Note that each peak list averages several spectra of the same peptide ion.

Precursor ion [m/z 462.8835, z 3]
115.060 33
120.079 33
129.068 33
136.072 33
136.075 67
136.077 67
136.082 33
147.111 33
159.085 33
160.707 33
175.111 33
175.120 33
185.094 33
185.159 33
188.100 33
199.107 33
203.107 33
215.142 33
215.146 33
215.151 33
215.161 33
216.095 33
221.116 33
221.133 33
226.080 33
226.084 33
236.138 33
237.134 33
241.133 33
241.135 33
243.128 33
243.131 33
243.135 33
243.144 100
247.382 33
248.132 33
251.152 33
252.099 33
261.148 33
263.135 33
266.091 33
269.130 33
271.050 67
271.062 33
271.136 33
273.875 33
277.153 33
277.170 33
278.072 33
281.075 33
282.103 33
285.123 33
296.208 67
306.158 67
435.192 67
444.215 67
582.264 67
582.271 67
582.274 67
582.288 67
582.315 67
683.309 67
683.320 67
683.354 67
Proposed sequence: IENSPYTFEMR (99%)
Modifications: none | Elemental formula: C61H91N15O20S | Calculated mass: 1385.6286 Da | Bond coverage: 7 of 10 | Residues whose order the peaks leave open: I1-E2, N3-S4, P5-Y6
Labelled peaks:
imm(F)	120.079
imm(Y)	136.075
y1	175.120
a2	215.142
b2	243.135
y2	306.158
y3	435.192
b4	444.215
y4	582.271
y5	683.320

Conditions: Taxon: Zea mays. Fragmentation by CID.